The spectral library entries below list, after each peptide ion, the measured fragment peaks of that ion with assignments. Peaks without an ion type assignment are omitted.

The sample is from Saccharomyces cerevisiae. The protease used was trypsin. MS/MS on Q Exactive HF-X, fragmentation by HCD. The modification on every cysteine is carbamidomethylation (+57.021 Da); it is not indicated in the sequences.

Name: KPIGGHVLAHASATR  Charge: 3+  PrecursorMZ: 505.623
110.072(350) "imm. H"
321.669(90) "y6(2+)"
434.236(123) "y4"
462.924(118) "y14(3+)"
487.266(999) "y5-H2O"
588.815(164) "y12(2+)"
642.331(133) "y6"
645.359(86) "y13(2+)"
693.882(200) "y14(2+)"
713.364(162) "y7"
826.449(138) "y8"
Assignment confidence: almost certain

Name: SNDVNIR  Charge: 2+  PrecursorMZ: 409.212
60.045(832) "a1"
72.082(347) "imm. V"
86.097(463) "imm. L/I"
87.055(84) "imm. N"
112.087(76) "imm. R-NH3"
174.088(165) "a2"
175.119(571) "y1"
185.056(337) "b2-NH3"
200.139(76) "internal NI-CO"
202.082(541) "b2"
228.135(79) "internal NI"
230.078(94) "internal ND"
288.203(184) "y2"
300.084(166) "b3-NH3"
317.112(228) "b3"
385.221(186) "y3-NH3"
402.247(999) "y3"
501.315(549) "y4"
616.343(852) "y5"
Assignment confidence: almost certain

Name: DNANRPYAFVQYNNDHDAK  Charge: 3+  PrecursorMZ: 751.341
218.150(223) "y2"
228.135(104) "internal VQ"
230.077(181) "b2"
407.181(55) "y7(2+)"
443.196(104) "b8-NH3(2+)"
451.706(286) "b8(2+)"
470.232(307) "y4"
488.707(135) "y8(2+)"
516.730(94) "b9-NH3(2+)"
525.244(212) "b9(2+)"
544.225(152) "y9-NH3(2+)"
571.257(124) "b5"
585.260(84) "y5"
699.308(146) "y6"
796.321(102) "y7-NH3"
813.350(467) "y7"
874.414(94) "a8"
885.388(85) "b8-NH3"
902.411(801) "b8"
959.382(122) "y8-NH3"
976.414(762) "y8"
1011.977(79) "y17(2+)"
1017.942(82) "b17(2+)"
1021.479(143) "a9"
1032.438(74) "b9-NH3"
1049.479(999) "b9"
1086.462(125) "y9-H2O"
1087.448(439) "y9-NH3"
1104.466(400) "y9"
1120.548(202) "a10"
1148.555(372) "b10"
1203.536(155) "y10"
1276.601(198) "b11"
Assignment confidence: almost certain

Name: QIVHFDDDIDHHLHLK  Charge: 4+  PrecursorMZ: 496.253
147.113(791) "y1"
209.140(228) "internal VH-CO"
214.154(295) "a2"
223.156(221) "internal HL-CO"
224.139(254) "b2-H2O"
230.637(253) "b4-H2O(2+)"
237.134(602) "internal VH"
251.150(555) "internal HL"
253.093(145) "internal DH"
260.196(568) "y2"
285.134(171) "internal HF"
323.208(369) "b3-H2O"
324.203(388) "y5(2+)"
361.684(263) "b6-H2O(2+)"
364.233(167) "internal LHL"
388.208(144) "internal HHL"
392.732(999) "y6(2+)"
397.256(502) "y3"
400.160(161) "internal HFD"
441.239(180) "y7-H2O(2+)"
450.244(335) "y7(2+)"
460.266(479) "b4-H2O"
461.251(549) "b4-NH3"
476.711(432) "b8-H2O(2+)"
491.748(381) "p-H2O(4+)"
492.001(233) "p-H2O(4+) isotope"
506.787(281) "y8(2+)"
510.338(400) "y4"
547.930(552) "y13(3+)"
564.302(250) "y9(2+)"
580.948(179) "y14(3+)"
590.766(159) "b10-H2O(2+)"
591.266(167) "b10-H2O(2+) isotope"
613.306(144) "y10-NH3(2+)"
621.816(323) "y10(2+)"
647.397(521) "y5"
679.329(386) "y11(2+)"
723.341(217) "b6-NH3"
727.822(172) "b12-H2O(2+)"
743.852(167) "y12-H2O(2+)"
744.353(174) "y12-NH3(2+)"
752.862(525) "y12(2+)"
784.455(160) "y6"
838.365(191) "b7-NH3"
899.481(162) "y7"
952.413(209) "b8-H2O"
953.398(497) "b8-NH3"
1181.512(215) "b10-NH3"
Assignment confidence: almost certain